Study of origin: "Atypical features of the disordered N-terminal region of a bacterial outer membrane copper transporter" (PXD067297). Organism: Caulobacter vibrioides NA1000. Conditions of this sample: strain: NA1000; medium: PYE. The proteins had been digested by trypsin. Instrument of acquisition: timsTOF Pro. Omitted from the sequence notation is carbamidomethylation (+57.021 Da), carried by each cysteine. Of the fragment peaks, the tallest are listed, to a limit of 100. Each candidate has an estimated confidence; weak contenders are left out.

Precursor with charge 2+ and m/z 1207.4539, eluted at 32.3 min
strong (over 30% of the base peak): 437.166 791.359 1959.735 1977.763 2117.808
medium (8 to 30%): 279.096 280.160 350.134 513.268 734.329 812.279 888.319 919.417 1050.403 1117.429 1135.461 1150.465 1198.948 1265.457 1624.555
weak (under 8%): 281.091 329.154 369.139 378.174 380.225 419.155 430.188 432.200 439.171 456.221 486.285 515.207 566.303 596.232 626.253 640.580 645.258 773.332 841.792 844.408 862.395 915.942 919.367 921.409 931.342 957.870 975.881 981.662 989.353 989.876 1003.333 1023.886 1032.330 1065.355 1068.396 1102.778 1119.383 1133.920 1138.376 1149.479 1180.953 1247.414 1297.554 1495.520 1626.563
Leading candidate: AEGAEGEDEDDFDDGAGPTVSAME
Match confidence: 0.90
Other candidates: n/a
Modifications: none; Monoisotopic mass: 2412.9023 Da; Cleavages seen: 11 of 23; Source protein: RNA polymerase sigma factor RpoD (rpoD, P52324); Observed mass: 2412.893 Da; Termini: one end was not made by the enzyme
Matched peaks: 279.096 (y2); 350.134 (y3); 437.166 (y4); 734.329 (y7); 791.359 (y8); 862.395 (y9); 919.417 (y10); 1149.479 (y12); 515.207 (b6); 888.319 (b9); 1003.333 (b10); 1265.457 (b12); 1495.520 (b14); 1977.763 (b20); 419.155 (y4-H2O); 626.253 (b7-H2O); 1247.414 (b12-H2O); 1959.735 (b20-H2O); 2117.808 (b22-H2O); 1198.948 (precursor-NH3²⁺)